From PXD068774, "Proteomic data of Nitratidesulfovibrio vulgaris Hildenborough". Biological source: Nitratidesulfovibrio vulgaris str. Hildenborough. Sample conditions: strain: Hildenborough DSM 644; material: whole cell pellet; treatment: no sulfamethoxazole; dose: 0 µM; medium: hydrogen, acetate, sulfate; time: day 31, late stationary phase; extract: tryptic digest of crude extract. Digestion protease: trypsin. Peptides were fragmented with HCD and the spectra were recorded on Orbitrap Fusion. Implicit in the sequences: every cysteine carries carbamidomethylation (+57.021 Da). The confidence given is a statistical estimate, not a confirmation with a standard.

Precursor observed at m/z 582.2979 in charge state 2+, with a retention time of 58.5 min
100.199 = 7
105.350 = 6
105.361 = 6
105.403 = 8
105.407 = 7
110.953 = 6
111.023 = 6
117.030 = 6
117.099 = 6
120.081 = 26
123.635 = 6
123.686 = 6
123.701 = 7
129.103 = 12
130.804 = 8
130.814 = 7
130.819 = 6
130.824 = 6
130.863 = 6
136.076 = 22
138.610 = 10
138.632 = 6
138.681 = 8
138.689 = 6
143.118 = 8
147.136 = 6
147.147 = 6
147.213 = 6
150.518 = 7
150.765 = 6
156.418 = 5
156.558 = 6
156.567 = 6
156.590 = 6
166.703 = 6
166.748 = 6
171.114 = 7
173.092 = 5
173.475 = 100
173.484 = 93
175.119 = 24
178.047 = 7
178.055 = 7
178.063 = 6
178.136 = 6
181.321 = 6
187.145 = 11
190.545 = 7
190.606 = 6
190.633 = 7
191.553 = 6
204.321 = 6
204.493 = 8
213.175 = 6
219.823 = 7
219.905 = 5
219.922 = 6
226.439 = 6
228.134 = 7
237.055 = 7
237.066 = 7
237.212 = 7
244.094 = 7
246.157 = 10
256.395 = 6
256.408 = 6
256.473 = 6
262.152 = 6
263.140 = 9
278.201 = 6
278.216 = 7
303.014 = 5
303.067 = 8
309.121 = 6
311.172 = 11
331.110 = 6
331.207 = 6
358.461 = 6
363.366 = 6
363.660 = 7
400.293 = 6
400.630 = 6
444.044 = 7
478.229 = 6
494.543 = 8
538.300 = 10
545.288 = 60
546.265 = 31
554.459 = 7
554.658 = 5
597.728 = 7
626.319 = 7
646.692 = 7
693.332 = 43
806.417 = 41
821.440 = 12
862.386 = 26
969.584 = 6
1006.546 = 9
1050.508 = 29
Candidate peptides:
1) LGGDYIPLCR [99%]
PTMs: only the fixed ones
Molecular formula: C51H82N14O15S
Calculated mass: 1162.5805 Da
Precursor mass error: +0.7 ppm
Matched intensity: 15%
Backbone bonds with an ion: 6 of 9
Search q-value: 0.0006
Stretches of unproven order: Y5-I6, P7-C9
Peak identities:
* 136.076 = immonium Y
* 143.118 = a2
* 171.114 = b2
* 175.119 = y1
* 228.134 = b3
* 545.288 = y4
* 821.440 = y6
* 1050.508 = y9
Apparently also in the isolation window: EGGILFGQDAR [z=2] - b3 244.094, y2 246.157, y5 546.265, y6 693.332, y7 806.417